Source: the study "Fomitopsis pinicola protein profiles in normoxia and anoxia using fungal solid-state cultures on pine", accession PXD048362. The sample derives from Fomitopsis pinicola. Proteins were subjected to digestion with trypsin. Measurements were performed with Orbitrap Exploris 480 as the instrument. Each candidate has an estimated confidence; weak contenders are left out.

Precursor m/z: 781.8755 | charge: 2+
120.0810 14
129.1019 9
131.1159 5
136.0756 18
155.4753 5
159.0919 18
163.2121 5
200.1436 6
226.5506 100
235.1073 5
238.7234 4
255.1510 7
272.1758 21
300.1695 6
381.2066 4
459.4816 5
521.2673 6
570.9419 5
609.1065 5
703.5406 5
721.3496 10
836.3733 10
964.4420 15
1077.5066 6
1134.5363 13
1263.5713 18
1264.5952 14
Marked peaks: 159.0919 immonium W, 272.1758 a2, 300.1695 b2, 721.3496 y5, 836.3733 y6, 964.4420 y7, 1077.5066 y8, 1134.5363 y9, 1263.5713 y10
Best match: WLEGIQDWC(cam)ISR
Match confidence: 0.99
Could also be: none found
Calculated monoisotopic mass: 1561.7347 Da | Bonds covered: 6 of 11 | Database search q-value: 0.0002 | Observed mass: 1561.736 Da | Order taken from the database: W1-L2, W8-R12